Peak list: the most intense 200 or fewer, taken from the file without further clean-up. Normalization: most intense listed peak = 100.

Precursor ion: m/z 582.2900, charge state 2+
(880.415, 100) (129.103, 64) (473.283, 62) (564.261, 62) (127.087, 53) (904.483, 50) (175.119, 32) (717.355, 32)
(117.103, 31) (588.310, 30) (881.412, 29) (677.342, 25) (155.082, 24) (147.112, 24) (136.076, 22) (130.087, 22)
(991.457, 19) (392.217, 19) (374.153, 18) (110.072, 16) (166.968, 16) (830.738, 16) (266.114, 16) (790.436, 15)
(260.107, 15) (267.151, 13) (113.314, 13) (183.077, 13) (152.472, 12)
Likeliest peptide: VC[+57.0215]NLID[+57.0215]SGTK (0.90)
Calculated monoisotopic mass: 1162.5652 Da
Intensity explained: 36%
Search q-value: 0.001
Protein's organism: Homo sapiens
Order not shown by the fragments: V1-C2, S7-T9
Fragment annotation: 129.103 y1-H2O | 564.261 y5 | 904.483 y8 | 677.342 y6 | 147.112 y1 | 130.087 y1-NH3 | 392.217 y4 | 374.153 b3 | 790.436 y7 | 260.107 b2

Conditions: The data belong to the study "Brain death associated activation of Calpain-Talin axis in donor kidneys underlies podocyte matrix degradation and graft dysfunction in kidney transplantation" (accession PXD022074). Sample organism: Homo sapiens. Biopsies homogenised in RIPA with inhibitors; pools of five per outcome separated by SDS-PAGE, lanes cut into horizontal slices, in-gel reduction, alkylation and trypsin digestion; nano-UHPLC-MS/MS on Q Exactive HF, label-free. Conditions of this sample: run type: fraction series; material: kidney cortex biopsy, pooled; fraction: gel slice 13. Digestion enzyme: trypsin. Data were collected on Q Exactive HF.